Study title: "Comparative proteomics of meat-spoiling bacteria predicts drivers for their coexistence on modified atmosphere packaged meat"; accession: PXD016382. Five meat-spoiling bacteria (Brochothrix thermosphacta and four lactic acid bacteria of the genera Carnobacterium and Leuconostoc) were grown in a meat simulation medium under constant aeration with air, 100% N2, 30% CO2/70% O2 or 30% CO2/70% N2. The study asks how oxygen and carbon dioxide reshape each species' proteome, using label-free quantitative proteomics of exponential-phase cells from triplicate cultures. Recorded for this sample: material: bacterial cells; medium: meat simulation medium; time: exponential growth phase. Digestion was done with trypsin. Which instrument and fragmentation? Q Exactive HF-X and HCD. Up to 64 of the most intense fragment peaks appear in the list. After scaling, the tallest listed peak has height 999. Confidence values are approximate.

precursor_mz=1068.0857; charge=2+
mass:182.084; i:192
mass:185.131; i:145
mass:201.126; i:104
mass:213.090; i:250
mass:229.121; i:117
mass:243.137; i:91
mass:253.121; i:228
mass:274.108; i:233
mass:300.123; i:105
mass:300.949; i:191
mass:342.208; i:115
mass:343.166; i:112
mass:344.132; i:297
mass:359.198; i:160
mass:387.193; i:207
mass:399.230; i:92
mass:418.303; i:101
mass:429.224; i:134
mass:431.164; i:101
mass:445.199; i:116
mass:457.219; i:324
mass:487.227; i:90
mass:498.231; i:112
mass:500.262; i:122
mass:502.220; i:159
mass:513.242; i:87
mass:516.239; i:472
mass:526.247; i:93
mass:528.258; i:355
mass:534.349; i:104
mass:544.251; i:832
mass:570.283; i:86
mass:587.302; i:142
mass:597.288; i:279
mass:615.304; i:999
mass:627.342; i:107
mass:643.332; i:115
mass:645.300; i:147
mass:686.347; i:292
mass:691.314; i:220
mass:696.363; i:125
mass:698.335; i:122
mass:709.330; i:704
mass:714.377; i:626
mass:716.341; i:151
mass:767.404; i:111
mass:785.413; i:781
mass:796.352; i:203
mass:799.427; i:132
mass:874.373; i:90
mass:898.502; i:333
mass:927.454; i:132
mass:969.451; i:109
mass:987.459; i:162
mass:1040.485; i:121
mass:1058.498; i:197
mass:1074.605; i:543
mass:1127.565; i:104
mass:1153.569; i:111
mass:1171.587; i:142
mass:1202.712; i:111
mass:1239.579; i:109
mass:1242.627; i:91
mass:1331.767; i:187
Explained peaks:
534.35: y_4
1074.61: y_9
1202.71: y_10 +K
1331.77: y_11 +E
487.23: b_4
544.25: b_5 +G
691.31: b_6 +F
627.34: b_11-H2O++
Interpretation: (-17.03)-QFDLGFIEKPITNDFIVR
Confidence in the match: strong
Intensity explained: 16%; Backbone bonds with an ion: 7 of 17; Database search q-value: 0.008; Precursor neutral mass: 2134.157 Da